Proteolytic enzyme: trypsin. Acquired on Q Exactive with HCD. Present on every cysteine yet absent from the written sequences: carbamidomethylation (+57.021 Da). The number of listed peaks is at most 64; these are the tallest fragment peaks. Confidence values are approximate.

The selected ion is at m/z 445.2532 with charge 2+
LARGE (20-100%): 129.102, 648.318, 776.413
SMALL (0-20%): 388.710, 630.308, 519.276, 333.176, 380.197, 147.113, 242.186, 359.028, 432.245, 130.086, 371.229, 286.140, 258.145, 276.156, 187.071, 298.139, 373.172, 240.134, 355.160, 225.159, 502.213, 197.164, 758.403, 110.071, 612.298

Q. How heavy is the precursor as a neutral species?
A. In daltons, 888.492, from (m/z − 1.00728) × 2.

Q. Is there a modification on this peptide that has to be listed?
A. No reportable modification.

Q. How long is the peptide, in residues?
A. A total of 8 residues.

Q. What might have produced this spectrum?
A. LKESVGEK (prob. 99%)

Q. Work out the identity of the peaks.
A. 129.102 (y1-H2O), 130.086 (y1-NH3), 147.113 (y1), 187.071 (internal-GE), 225.159 (b2-NH3), 242.186 (b2), 258.145 (y2-H2O), 276.156 (y2), 286.140 (internal-VGE), 333.176 (y3), 371.229 (b3), 373.172 (internal-ESVG), 380.197 (y7-NH3²⁺), 388.710 (y7²⁺), 432.245 (y4), 519.276 (y5), 630.308 (y6-H2O), 648.318 (y6), 758.403 (y7-H2O), 776.413 (y7)

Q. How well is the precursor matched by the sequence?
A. Since the calculated m/z is 445.2531, the error works out to +0.2 ppm.

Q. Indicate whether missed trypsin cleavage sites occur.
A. 1: after K2.

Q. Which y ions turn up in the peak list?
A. y1, y2, y3, y4, y5, y6 and y7.